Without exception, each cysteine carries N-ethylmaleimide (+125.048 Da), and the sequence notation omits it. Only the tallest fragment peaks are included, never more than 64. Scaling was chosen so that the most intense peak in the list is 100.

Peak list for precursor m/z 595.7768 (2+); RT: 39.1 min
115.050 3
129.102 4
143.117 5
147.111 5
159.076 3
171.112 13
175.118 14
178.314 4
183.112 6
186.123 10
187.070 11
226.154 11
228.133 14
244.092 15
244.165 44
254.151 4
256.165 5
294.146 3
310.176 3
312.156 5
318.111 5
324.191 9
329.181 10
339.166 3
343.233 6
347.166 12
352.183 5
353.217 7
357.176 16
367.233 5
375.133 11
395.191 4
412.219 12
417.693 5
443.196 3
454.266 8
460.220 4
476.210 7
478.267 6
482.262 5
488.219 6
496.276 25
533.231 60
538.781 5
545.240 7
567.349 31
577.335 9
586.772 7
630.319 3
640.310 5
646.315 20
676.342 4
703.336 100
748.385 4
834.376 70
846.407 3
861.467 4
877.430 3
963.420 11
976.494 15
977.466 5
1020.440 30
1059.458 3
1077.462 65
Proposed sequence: LGGEMGLGEGDR
Probability: 0.99
Modified residues: none
Molecular formula: C47H79N15O19S
Monoisotopic mass: 1189.5397 Da
Precursor error: -0.6 ppm
Share of listed intensity explained: 65%
Bond coverage: 10 of 11
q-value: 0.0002
Residues the ladder does not order: G10-D11
Fragment matches:
115.050 3 internal-GG
129.102 4 unassigned
143.117 5 a2
147.111 5 unassigned
159.076 3 internal-GE-28
171.112 13 b2
175.118 14 y1
178.314 4 unassigned
183.112 6 unassigned
186.123 10 unassigned
187.070 11 internal-GE
226.154 11 unassigned
228.133 14 b3
244.092 15 internal-GGE
244.165 44 unassigned
254.151 4 unassigned
256.165 5 unassigned
294.146 3 unassigned
310.176 3 unassigned
312.156 5 unassigned
318.111 5 internal-GEM
324.191 9 unassigned
329.181 10 a4
339.166 3 b4-18
343.233 6 unassigned
347.166 12 y3
352.183 5 unassigned
353.217 7 unassigned
357.176 16 b4
367.233 5 unassigned
375.133 11 internal-GGEM
395.191 4 unassigned
412.219 12 unassigned
417.693 5 y8(2+)
443.196 3 unassigned
454.266 8 unassigned
460.220 4 a5
476.210 7 y4
478.267 6 unassigned
482.262 5 unassigned
488.219 6 b5
496.276 25 unassigned
533.231 60 y5
538.781 5 unassigned
545.240 7 b6
567.349 31 unassigned
577.335 9 unassigned
586.772 7 precursor-18(2+)
630.319 3 unassigned
640.310 5 b7-18
646.315 20 y6
676.342 4 unassigned
703.336 100 y7
748.385 4 unassigned
834.376 70 y8
846.407 3 unassigned
861.467 4 unassigned
877.430 3 unassigned
963.420 11 y9
976.494 15 unassigned
977.466 5 unassigned
1020.440 30 y10
1059.458 3 y11-18
1077.462 65 y11

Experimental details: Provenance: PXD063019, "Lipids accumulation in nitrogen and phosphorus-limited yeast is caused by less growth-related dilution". Species in the dataset: Yarrowia lipolytica and Rhodotorula toruloides. Recorded for this sample: strain: IFO0880; material: cells; method: label-free data-dependent acquisition, Orbitrap Fusion Lumos. The enzyme used for digestion was trypsin. Precursors were fragmented using HCD.